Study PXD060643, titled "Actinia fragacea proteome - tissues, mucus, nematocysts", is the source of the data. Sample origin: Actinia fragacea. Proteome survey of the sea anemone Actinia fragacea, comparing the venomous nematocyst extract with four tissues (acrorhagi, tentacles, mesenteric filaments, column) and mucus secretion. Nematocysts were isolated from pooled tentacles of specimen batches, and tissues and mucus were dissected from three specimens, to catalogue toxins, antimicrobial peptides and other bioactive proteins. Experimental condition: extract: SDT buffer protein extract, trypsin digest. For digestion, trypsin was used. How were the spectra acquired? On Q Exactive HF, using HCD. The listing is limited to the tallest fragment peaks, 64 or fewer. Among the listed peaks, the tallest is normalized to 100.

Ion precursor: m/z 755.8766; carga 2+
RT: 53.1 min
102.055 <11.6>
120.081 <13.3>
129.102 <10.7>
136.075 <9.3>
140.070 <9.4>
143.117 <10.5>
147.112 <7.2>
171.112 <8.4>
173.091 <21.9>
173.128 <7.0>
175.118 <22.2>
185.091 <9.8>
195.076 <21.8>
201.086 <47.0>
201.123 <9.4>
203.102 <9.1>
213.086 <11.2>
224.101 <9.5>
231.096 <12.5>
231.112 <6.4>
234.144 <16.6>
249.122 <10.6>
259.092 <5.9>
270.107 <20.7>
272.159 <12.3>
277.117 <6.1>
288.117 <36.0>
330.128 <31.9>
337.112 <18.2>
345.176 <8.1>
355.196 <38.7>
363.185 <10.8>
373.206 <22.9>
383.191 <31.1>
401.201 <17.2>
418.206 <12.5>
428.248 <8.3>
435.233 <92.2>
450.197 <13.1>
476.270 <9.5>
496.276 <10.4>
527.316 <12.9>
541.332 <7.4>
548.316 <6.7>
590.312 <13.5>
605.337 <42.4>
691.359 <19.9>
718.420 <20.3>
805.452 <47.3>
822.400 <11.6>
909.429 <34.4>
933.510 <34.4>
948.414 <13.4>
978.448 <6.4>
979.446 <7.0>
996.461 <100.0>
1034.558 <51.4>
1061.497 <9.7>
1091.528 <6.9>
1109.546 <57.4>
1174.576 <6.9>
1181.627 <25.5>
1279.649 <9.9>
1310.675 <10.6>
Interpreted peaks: y1 175.118 | y3 435.233 | y4 548.316 | y5 605.337 | y6 718.420 | y7 805.452 | y8 933.510 | y9 1034.558 | y10 1181.627 | y11 1310.675 | b2 201.086 | b3 330.128 | y3-17 418.206 | a2 173.091 | Imm-E 102.055 | Imm-F 120.081 | Imm-Y 136.075
Peptide call: AEEFTQSLGIPYR
Confidence: almost certain, 99%
PTMs: none
Molecular formula: C68H103N17O22
Precursor mass error: -5.1 ppm
Share of listed intensity explained: 40%
Bonds covered: 10 of 12
Protein: serine--tRNA ligase (LOC116300296, A0A6P8IA72)
Location: 345-357
Measured neutral mass: 1509.739 Da
Order not shown by the fragments: A1-E2, P11-Y12